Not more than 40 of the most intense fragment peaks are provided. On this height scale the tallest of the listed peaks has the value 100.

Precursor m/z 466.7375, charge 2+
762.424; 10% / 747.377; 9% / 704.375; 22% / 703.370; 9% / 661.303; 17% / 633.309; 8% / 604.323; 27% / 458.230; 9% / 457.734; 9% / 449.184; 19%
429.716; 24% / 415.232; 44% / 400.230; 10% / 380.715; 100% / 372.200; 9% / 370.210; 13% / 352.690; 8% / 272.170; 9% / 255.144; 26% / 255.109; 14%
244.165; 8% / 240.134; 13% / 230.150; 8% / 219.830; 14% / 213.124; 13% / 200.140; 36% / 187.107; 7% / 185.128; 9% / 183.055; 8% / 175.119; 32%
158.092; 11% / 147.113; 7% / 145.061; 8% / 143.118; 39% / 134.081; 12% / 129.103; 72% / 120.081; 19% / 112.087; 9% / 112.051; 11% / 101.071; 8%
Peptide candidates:
1) D[+57.0215]RGFGAPR, 0.55
2) [+57.0215]-DRGFGAPR, 0.30
Localization is not certain.
Source protein: Probable ATP-dependent RNA helicase DDX5 (DDX5, P17844)
Protein positions: 13-20
Precursor neutral mass: 931.460 Da
Annotation (first sequence): 380.715 [y_7^2], 175.119 [y_1], 604.323 [y_6], 255.144 [y_2-17], 120.081 [immonium F], 661.303 [b_6], 158.092 [y_1-17], 400.230 [y_4], 372.200 [y_7-17^2], 272.170 [y_2], 457.734 [p-18^2], 112.087 [immonium R-17], 458.230 [p-17^2], 633.309 [a_6], 145.061 [a_1]

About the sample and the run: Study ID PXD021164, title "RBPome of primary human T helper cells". Organism of origin: Homo sapiens. Experimental condition: material: CD4+ T helper cells (TH0 culture); treatment: UV crosslinking; extract: oligo-dT RNA interactome capture eluate, RNase treated. Protein digestion was performed with trypsin. Setup: Q Exactive HF, HCD.